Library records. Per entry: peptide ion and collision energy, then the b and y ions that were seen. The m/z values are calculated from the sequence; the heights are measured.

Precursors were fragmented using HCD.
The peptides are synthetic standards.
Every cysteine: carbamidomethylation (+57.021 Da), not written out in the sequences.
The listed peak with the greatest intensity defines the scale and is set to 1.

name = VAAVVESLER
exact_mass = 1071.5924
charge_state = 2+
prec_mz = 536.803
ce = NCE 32
mass/charge,Int.,annotation
171.113,0.590,b2
175.119,0.090,y1
242.150,0.640,b3
304.162,0.030,y2
341.218,0.160,b4
366.698,0.030,y6++
416.232,0.010,y7++
417.246,0.030,y3
440.287,0.020,b5
504.278,0.250,y4
633.320,0.460,y5
732.389,1.000,y6
831.457,0.390,y7
902.494,0.620,y8
973.531,0.210,y9

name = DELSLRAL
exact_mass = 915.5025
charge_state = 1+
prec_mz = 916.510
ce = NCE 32
mass/charge,Int.,annotation
203.139,0.010,y2
245.077,0.200,b2
358.161,0.170,b3
359.240,0.060,y3
445.193,0.200,b4
472.324,0.050,y4
558.277,0.020,b5
559.356,0.070,y5
672.440,0.450,y6
714.378,0.320,b6
785.415,0.090,b7
801.483,1.000,y7

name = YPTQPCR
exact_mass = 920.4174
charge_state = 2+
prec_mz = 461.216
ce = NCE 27
mass/charge,Int.,annotation
175.119,0.020,y1
261.123,0.100,b2
331.158,0.030,y5++
362.171,0.040,b3
379.684,1.000,y6++
432.202,0.460,y3
490.230,0.040,b4
560.261,0.170,y4
661.309,0.500,y5
758.361,0.210,y6

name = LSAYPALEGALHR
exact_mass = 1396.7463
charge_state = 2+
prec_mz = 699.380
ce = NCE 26
mass/charge,Int.,annotation
175.119,0.030,y1
201.123,0.040,b2
272.160,0.150,b3
312.178,0.020,y2
425.262,0.020,y3
435.224,0.110,b4
482.272,0.510,y9++
496.299,0.010,y4
553.320,0.090,y5
563.804,0.200,y10++
599.322,0.080,y11++
603.314,0.020,b6
642.838,0.070,y12++
682.363,0.110,y6
716.398,0.020,b7
795.447,0.060,y7
866.484,0.070,y8
963.537,1.000,y9
1126.600,0.040,y10
1197.637,0.030,y11